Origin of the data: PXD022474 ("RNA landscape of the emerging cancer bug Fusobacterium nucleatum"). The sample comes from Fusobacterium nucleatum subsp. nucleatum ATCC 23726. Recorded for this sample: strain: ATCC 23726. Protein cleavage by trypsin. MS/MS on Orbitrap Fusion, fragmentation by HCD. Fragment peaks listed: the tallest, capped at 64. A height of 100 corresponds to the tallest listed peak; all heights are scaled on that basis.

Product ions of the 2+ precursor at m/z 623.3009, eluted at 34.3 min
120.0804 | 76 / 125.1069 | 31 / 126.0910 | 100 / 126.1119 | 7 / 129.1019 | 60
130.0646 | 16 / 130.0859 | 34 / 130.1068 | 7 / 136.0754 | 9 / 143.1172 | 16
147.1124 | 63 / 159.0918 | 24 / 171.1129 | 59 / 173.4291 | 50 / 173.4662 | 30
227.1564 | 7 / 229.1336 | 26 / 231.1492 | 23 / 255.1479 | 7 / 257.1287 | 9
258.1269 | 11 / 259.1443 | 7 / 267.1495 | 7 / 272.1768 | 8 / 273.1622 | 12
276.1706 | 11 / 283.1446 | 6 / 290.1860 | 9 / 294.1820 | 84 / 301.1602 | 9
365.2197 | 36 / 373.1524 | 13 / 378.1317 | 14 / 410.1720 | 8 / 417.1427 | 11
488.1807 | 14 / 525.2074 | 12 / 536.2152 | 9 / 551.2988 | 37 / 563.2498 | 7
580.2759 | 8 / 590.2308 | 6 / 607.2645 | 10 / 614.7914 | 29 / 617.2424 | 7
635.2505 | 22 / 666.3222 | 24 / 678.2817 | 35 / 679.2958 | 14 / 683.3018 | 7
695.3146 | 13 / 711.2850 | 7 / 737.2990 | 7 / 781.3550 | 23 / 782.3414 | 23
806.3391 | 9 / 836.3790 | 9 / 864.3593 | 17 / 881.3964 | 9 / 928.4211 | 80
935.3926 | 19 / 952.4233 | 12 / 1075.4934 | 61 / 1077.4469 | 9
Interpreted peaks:
120.0804: immonium F
129.1019: y1-H2O
130.0859: y1-NH3
130.1068: y1-H2O isotope
143.1172: a1
147.1124: y1
159.0918: immonium W
171.1129: b1
258.1269: int(WA)
276.1706: y2-H2O
290.1860: a2
294.1820: y2
301.1602: b2-NH3
365.2197: y3
373.1524: int(DWA)
378.1317: int(FDD)
410.1720: int(FFD)
417.1427: int(DDW)
488.1807: int(DDWA)
551.2988: y4
563.2498: b4-NH3
580.2759: b4
614.7914: p-NH3++
666.3222: y5
678.2817: b5-NH3
695.3146: b5
781.3550: y6
864.3593: b6-NH3
881.3964: b6
928.4211: y7
935.3926: b7-NH3
952.4233: b7
1075.4934: y8
Proposed peptide: [Acetyl]-KFFDDWAFK, probable
Mods: acetylation on the N-terminus | Precursor error: +0.5 ppm | Share of listed intensity explained: 65% | Backbone bonds with an ion: 8 of 8 | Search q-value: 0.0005 | Source protein: ADP-L-glycero-D-manno-heptose-6-epimerase (hldD, Q8RIA5) | Location: 150-158 | Observed mass: 1244.587 Da | Order taken from the database: none